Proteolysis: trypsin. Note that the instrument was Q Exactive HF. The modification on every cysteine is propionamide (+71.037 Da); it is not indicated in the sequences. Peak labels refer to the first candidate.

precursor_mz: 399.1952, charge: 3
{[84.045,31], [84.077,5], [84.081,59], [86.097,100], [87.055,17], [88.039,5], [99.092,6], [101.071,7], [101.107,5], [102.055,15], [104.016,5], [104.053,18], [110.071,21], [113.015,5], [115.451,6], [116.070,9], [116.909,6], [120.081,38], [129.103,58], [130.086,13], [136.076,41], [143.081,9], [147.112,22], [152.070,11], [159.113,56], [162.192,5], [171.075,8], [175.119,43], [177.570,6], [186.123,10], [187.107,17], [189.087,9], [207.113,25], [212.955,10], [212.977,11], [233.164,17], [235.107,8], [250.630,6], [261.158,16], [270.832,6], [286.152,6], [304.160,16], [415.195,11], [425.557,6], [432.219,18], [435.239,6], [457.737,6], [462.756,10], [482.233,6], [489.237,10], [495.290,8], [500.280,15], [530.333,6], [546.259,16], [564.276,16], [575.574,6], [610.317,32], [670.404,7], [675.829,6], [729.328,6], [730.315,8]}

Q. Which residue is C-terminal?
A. Arginine, i.e. R.

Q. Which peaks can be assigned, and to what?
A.
* 175.119 = y1 +R
* 304.160 = y2 +E
* 432.219 = y3 +Q
* 489.237 = y4 +G
* 546.259 = y5 +G
* 261.158 = b2 +IF
* 286.152 = y2-18
* 415.195 = y3-17
* 729.328 = y7-18
* 730.315 = y7-17
* 233.164 = a2
* 84.045 = E-18 immonium
* 86.097 = L/I immonium
* 87.055 = N immonium
* 101.071 = Q immonium
* 102.055 = E immonium
* 120.081 = F immonium

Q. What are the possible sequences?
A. IFSTSNGGQER
Match confidence: 0.99